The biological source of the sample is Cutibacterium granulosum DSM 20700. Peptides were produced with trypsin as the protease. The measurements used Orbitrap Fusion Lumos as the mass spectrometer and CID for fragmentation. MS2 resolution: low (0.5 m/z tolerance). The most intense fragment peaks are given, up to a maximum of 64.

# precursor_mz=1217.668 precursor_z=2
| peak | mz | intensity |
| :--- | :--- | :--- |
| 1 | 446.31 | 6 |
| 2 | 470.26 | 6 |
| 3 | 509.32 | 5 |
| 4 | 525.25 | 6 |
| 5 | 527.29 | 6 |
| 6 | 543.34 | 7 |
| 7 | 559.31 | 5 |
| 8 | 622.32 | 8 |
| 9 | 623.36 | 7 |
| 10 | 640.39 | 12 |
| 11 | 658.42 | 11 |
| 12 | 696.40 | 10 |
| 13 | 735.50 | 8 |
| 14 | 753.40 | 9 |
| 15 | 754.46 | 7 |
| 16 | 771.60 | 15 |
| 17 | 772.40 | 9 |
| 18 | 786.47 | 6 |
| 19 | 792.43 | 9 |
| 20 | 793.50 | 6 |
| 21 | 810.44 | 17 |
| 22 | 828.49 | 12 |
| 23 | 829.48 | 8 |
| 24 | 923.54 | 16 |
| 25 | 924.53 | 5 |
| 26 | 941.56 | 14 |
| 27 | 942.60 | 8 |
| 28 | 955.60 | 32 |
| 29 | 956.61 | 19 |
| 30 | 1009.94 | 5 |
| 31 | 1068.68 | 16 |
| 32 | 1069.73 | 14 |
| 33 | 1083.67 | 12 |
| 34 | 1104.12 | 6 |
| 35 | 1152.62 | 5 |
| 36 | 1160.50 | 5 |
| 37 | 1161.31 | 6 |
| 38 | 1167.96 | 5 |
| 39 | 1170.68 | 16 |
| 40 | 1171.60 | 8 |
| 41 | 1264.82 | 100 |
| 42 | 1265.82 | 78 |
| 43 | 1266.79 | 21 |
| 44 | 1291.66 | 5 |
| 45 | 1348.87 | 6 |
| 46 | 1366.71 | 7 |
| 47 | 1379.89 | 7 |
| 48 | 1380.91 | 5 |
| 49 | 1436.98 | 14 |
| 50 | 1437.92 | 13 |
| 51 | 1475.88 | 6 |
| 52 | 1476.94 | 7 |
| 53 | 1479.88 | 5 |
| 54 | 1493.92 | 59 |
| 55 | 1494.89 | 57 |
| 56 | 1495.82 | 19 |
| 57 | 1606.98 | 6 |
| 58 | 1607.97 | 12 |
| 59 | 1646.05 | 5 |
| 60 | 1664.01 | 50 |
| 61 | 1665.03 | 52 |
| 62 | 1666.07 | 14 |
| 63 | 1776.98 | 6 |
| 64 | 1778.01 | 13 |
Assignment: DLGISTAIGIGGDPVIGTTHIDALK
Match confidence: 0.99
Close rivals: none
Explained intensity: 77% | Backbone bonds with an ion: 12 of 24 | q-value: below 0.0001 | Protein: Succinate--CoA ligase [ADP-forming] subunit alpha (sucD, U1EX27) | Residues: 173-197 | Organism: Cutibacterium granulosum | Stretches of unproven order: L2-A7, P14-V15, G17-T19, H20-I21, D22-K25
Interpreted peaks: y4 = 446.31, b7-H2O = 640.39, b7 = 658.42, y6 = 696.40, b8-H2O = 753.40, b8 = 771.60, b9-H2O = 810.44, b9 = 828.49, b10-H2O = 923.54, b10-H2O isotope = 924.53, b10 = 941.56, b10 isotope = 942.60, y9 = 955.60, y9 isotope = 956.61, y10 = 1068.68, y10 isotope = 1069.73, b13-H2O = 1152.62, y24²⁺ = 1160.50, b13 = 1170.68, b13 isotope = 1171.60, y12 = 1264.82, y12 isotope = 1265.82, b15-H2O = 1348.87, b15 = 1366.71, y13 = 1379.89, y13 isotope = 1380.91, y14 = 1436.98, y14 isotope = 1437.92, y15-H2O = 1475.88, y15-NH3 = 1476.94, b16 = 1479.88, y15 = 1493.92, y15 isotope = 1494.89, y16 = 1606.98, y17-H2O = 1646.05, y17 = 1664.01, y17 isotope = 1665.03, y18 = 1776.98